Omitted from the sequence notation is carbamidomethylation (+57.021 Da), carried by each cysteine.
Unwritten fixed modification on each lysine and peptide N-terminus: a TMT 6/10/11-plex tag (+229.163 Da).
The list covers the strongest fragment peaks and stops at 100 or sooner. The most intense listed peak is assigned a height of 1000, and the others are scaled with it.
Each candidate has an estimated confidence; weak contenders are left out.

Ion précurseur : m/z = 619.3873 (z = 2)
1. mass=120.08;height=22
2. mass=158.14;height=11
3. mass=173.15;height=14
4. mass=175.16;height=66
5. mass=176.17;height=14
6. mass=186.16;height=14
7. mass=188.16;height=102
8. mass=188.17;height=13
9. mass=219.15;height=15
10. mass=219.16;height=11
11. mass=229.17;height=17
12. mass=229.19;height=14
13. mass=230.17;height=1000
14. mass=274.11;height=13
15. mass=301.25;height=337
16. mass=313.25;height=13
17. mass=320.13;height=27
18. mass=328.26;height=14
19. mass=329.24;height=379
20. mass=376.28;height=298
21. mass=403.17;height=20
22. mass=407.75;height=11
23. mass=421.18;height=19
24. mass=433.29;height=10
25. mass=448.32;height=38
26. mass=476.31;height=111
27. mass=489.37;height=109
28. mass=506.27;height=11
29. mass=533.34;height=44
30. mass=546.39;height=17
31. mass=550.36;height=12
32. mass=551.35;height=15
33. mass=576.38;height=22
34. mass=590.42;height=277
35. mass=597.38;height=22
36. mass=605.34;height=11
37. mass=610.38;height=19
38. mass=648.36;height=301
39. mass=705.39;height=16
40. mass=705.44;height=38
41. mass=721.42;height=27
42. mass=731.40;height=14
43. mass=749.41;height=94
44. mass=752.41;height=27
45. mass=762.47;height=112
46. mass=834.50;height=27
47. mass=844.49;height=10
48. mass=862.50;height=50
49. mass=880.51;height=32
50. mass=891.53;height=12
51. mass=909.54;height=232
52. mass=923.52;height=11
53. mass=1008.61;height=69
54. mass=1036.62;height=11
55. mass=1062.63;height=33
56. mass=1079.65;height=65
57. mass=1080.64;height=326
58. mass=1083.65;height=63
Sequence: VFGDTLK [confident]
Elemental formula: C52[13C]8H98N10[15N]2O15
Calculated monoisotopic mass: 1236.7484 Da
Cleavages seen: 6 of 6
Organism: Desulfitobacterium hafniense
Observed mass: 1236.760 Da
Order taken from the database: none
Identified fragments: y1 +K at 376.28; y2 +L at 489.37; y3 +T at 590.42; y4 +D at 705.44; y5 +G at 762.47; y6 +F at 909.54; b1 +V at 329.24; b2 +F at 476.31; b3 +G at 533.34; b4 +D at 648.36; b5 +T at 749.41; b6 +L at 862.50; y6-H2O at 891.53; b5-H2O at 731.40; b6-H2O at 844.49; a1 at 301.25; a2 at 448.32; a5 at 721.42; a6 at 834.50; prec-H2O++ at 610.38; internal GDT at 274.11; internal FGD at 320.13; internal FGDT at 421.18; F immonium at 120.08; cleaved tag at 230.17

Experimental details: In terms of species, the sample is from Desulfitobacterium hafniense DCB-2. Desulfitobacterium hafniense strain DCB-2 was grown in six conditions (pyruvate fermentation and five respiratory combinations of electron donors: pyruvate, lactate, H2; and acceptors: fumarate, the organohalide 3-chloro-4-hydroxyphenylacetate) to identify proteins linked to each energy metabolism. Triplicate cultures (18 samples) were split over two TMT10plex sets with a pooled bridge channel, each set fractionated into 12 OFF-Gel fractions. Recorded for this sample: strain: DCB-2; material: cells; extract: OFF-Gel peptide fraction; fraction: 06. Protease used: trypsin. MS instrument: Orbitrap Fusion Lumos | fragmentation: HCD.